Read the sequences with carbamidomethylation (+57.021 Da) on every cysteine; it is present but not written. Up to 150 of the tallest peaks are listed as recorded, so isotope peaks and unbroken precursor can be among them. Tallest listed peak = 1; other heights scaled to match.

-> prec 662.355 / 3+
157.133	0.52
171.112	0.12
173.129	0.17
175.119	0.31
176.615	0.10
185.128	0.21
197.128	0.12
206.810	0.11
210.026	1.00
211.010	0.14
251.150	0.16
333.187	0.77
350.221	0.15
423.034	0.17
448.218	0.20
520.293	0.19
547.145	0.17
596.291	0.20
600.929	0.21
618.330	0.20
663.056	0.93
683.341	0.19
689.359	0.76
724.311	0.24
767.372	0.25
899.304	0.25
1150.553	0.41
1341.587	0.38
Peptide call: LASTLVHLGEFQAAVDSAR (0.90)
Modified residues: none
Chemical formula: C87H141N25O28
Monoisotopic mass: 1984.0378 Da
Share of listed intensity explained: 44%
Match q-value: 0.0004
Precursor neutral mass: 1984.043 Da
Order not fixed by the main ion series: L1-A2, S3-L8, G9-Q12, A14-V15, S17-A18
Peaks accounted for: 157.133 -> a2; 171.112 -> LG internal; 175.119 -> y1; 185.128 -> b2; 251.150 -> HL internal; 333.187 -> y3; 350.221 -> LVH internal; 448.218 -> y4; 618.330 -> y6; 689.359 -> y7; 1150.553 -> y11

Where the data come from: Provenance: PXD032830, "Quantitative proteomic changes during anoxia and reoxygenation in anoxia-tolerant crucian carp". Tissue lysis, acetone precipitation, reduction and alkylation, trypsin digestion, ZipTip C18 cleanup; nano-LC on a 50 cm PepMap C18 column with a Q Exactive, data-dependent top-10 HCD, label-free quantification. Conditions of this sample: organism: Carassius carassius. Proteins were proteolysed with trypsin. Acquisition instrument: Q Exactive.